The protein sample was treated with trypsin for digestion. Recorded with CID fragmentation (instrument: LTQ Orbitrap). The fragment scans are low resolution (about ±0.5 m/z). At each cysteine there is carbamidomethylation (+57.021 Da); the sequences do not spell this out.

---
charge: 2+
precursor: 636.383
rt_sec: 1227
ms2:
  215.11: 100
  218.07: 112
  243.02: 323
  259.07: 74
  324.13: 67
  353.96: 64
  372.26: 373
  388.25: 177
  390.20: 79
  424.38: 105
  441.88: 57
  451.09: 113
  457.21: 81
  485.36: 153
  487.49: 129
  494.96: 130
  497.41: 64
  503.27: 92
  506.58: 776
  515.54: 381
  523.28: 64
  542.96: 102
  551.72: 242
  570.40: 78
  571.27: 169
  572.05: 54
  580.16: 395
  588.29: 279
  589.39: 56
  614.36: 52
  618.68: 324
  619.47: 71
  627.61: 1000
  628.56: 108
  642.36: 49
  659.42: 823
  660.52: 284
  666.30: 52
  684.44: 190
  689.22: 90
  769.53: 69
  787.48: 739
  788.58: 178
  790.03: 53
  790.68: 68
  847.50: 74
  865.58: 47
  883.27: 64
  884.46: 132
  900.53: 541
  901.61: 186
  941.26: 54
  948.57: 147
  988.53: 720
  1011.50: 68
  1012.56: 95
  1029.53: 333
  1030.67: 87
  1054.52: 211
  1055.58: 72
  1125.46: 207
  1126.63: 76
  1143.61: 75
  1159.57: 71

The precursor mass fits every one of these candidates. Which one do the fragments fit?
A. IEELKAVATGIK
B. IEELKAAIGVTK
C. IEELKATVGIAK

Option C.

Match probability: 99%
Ion assignments: 218.07 -> y(2), 388.25 -> y(4), 487.49 -> y(5), 588.29 -> y(6), 659.42 -> y(7), 787.48 -> y(8), 900.53 -> y(9), 451.09 -> y(9)^2, 1029.53 -> y(10), 515.54 -> y(10)^2, 580.16 -> y(11)^2, 243.02 -> b(2), 372.26 -> b(3), 485.36 -> b(4), 684.44 -> b(6), 884.46 -> b(8), 1054.52 -> b(10), 1125.46 -> b(11), 570.40 -> y(6)-H2O, 642.36 -> y(7)-NH3, 769.53 -> y(8)-H2O, 1011.50 -> y(10)-H2O, 1012.56 -> y(10)-NH3, 353.96 -> b(3)-H2O, 666.30 -> b(6)-H2O, 215.11 -> a(2), 457.21 -> a(4), 627.61 -> parent-H2O^2, 589.39 -> y(6) 13C, 660.52 -> y(7) 13C, 788.58 -> y(8) 13C, 901.61 -> y(9) 13C, 1030.67 -> y(10) 13C, 1055.58 -> b(10) 13C, 1126.63 -> b(11) 13C